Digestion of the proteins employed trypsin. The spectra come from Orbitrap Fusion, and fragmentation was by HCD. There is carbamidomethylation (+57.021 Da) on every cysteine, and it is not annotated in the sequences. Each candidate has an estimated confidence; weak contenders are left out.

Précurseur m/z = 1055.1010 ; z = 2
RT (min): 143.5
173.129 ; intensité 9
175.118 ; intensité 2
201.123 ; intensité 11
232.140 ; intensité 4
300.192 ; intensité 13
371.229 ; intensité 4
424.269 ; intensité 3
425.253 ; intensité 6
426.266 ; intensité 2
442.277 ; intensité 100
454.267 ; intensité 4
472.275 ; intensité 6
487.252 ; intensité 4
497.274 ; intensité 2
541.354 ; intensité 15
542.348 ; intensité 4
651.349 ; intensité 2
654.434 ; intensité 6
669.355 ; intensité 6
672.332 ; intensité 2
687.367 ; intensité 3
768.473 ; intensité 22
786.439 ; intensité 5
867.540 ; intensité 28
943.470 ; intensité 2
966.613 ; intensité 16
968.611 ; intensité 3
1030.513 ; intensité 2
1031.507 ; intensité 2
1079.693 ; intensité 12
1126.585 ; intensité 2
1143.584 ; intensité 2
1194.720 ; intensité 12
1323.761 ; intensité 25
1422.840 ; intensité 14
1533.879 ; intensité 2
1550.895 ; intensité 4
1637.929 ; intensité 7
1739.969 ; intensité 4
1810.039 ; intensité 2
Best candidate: SLVATSQVEDLVVNLVPLGR (prob. 0.99)
Modified residues: none
Chemical formula: C93H161N25O30
Share of listed intensity explained: 92%
Cleavages seen: 17 of 19
Measured neutral mass: 2108.187 Da
Identified fragments: a2 at 173.129; y1 at 175.118; b2 at 201.123; y2 at 232.140; b3 at 300.192; b4 at 371.229; y4-H2O at 424.269; y4-NH3 at 425.253; y4 at 442.277; b5-H2O at 454.267; b5 at 472.275; y5 at 541.354; y6 at 654.434; b7-H2O at 669.355; b7 at 687.367; y7 at 768.473; b8 at 786.439; y8 at 867.540; y9 at 966.613; b10 at 1030.513; y10 at 1079.693; b11 at 1143.584; y11 at 1194.720; y12 at 1323.761; y13 at 1422.840; y14-NH3 at 1533.879; y14 at 1550.895; y15 at 1637.929